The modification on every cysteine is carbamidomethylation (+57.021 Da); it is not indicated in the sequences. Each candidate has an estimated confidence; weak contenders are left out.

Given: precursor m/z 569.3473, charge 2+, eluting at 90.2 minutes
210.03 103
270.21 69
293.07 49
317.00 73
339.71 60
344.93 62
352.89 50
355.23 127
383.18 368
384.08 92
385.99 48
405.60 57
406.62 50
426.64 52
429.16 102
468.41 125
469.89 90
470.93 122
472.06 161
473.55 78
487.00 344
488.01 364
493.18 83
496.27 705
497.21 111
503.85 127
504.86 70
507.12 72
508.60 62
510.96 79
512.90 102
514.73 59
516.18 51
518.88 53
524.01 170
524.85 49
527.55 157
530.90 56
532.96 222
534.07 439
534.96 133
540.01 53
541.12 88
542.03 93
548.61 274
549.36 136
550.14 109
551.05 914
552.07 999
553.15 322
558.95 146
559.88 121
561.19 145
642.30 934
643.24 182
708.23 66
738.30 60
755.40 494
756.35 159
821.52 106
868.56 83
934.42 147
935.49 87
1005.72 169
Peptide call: GVLILPDILAN (prob. 0.99)
Modifications: none
Formula: C53H92N12O15
Explained intensity: 36%
Neutral mass: 1136.680 Da
Residues whose order the peaks leave open: G1-L3, P6-D7
Assignments:
y3	317.00
y6	642.30
y7	755.40
y8	868.56
b3	270.21
b4	383.18
b5	496.27
b7	708.23
b8	821.52
b9	934.42
b10	1005.72
y7-NH3	738.30
a4	355.23
b4 iso1	384.08
b5 iso1	497.21
y6 iso1	643.24
y7 iso1	756.35
b9 iso1	935.49

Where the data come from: Digest: trypsin. Ion dissociation was performed by CID. Fragments were measured at unit resolution, so match them within 0.5 m/z.